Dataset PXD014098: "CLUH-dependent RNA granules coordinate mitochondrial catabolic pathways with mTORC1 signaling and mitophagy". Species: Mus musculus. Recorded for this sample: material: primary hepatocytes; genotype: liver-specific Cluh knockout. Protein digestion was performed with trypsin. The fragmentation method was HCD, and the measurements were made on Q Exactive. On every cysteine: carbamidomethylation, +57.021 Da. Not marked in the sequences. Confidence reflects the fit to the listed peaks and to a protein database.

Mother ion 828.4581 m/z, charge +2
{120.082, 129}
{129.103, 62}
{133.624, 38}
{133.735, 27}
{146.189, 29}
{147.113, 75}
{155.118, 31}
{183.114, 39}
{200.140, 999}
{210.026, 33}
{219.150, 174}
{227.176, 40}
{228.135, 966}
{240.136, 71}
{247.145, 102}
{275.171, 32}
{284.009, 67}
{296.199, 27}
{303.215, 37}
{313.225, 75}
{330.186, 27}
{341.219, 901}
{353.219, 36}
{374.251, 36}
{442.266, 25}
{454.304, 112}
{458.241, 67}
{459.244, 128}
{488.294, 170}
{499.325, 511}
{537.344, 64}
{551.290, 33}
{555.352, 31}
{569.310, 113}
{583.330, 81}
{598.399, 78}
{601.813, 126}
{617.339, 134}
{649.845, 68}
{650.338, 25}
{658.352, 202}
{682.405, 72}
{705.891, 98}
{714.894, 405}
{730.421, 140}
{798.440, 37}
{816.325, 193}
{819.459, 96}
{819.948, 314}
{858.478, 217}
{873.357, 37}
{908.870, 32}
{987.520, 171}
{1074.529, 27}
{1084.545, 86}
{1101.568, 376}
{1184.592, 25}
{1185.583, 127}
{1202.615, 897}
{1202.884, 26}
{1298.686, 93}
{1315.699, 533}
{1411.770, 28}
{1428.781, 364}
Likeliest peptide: NILLTNEQLENARK
Match confidence: almost certain, 99%
Other contenders: n/a
Error: +0.9 ppm; Bonds covered: 12 of 13; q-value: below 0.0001; Protein: Sideroflexin-1 (Sfxn1, Q99JR1)
Fragment ions: 129.103 is y1-18 | 147.113 is y1 | 200.140 is a2 | 227.176 is IL internal | 228.135 is b2 | 303.215 is y2 | 313.225 is a3 | 341.219 is b3 | 374.251 is y3 | 442.266 is LLTN internal | 454.304 is b4 | 488.294 is y4 | 537.344 is b5-18 | 551.290 is y9^2+ | 555.352 is b5 | 601.813 is y10^2+ | 617.339 is y5 | 649.845 is y11-17^2+ | 658.352 is y11^2+ | 705.891 is y12-18^2+ | 714.894 is y12^2+ | 730.421 is y6 | 798.440 is b7 | 819.459 is precursor-18^2+ | 819.948 is precursor-17^2+ | 858.478 is y7 | 987.520 is y8 | 1084.545 is y9-17 | 1101.568 is y9 | 1184.592 is y10-18 | 1185.583 is y10-17 | 1202.615 is y10 | 1298.686 is y11-17 | 1315.699 is y11 | 1411.770 is y12-17 | 1428.781 is y12